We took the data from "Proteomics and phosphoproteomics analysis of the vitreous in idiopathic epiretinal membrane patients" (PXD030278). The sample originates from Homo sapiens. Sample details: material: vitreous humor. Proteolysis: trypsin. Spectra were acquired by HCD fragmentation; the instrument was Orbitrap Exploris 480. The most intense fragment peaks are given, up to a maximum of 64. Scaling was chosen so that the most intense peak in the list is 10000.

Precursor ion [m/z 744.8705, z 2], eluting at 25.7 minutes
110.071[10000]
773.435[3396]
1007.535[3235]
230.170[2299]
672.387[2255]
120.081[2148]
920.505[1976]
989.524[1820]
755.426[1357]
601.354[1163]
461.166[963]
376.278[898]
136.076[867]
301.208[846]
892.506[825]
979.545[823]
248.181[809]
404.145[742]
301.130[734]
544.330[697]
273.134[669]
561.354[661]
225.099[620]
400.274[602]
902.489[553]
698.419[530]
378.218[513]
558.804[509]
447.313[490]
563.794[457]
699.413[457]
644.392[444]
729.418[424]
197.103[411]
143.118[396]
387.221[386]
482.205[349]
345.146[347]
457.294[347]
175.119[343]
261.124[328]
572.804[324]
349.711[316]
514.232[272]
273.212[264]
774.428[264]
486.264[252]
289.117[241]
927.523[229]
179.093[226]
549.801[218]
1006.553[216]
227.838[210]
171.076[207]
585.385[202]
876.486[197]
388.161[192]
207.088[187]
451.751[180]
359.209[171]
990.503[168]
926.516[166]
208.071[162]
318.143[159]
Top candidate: (tmt)-AVGSGATFSHYY, probability 99%
Mods: a TMT 6/10/11-plex tag on the N-terminus | Elemental formula: C66[13C]4H98N15[15N]O20 | Calculated mass: 1487.7248 Da | Error: +1.1 ppm | Explained intensity: 76% | Bonds covered: 10 of 11 | Peptide ends: one end was not made by the enzyme | Order not shown by the fragments: none
Annotation: 110.071 [immonium H], 120.081 [immonium F], 136.076 [immonium Y], 197.103 [internal SH-CO], 207.088 [internal SH-H2O], 225.099 [internal SH], 230.170 [tag ion], 273.134 [internal HY-CO], 273.212 [a1], 301.130 [internal HY], 301.208 [b1], 345.146 [y2], 388.161 [internal SHY], 400.274 [b2], 457.294 [b3], 482.205 [y3], 544.330 [b4], 563.794 [b10-H2O++], 572.804 [b10++], 601.354 [b5], 644.392 [a6], 672.387 [b6], 755.426 [b7-H2O], 773.435 [b7], 892.506 [a8], 902.489 [b8-H2O], 920.505 [b8], 979.545 [a9], 989.524 [b9-H2O], 1007.535 [b9]